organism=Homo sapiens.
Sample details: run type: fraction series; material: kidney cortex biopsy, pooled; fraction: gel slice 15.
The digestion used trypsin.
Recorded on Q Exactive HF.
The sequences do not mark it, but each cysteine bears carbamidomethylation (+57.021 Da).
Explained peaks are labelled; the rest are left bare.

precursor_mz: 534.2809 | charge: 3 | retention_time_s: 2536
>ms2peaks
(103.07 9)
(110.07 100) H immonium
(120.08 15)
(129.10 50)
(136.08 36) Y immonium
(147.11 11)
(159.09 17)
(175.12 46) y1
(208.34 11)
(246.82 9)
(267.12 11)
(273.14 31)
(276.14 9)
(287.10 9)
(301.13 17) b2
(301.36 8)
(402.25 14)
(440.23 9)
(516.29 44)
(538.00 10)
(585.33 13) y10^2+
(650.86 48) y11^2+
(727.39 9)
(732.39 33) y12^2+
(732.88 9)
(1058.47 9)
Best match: HYMITLEVPARDR (0.90)
Modifications: none
Molecular formula: C70H113N21O20S
Calculated monoisotopic mass: 1599.8191 Da
Precursor mass error: +1.1 ppm
Intensity explained: 50%
Protein match: Mitochondrial chaperone BCS1 (BCS1L, Q9Y276)
Protein positions: 46-58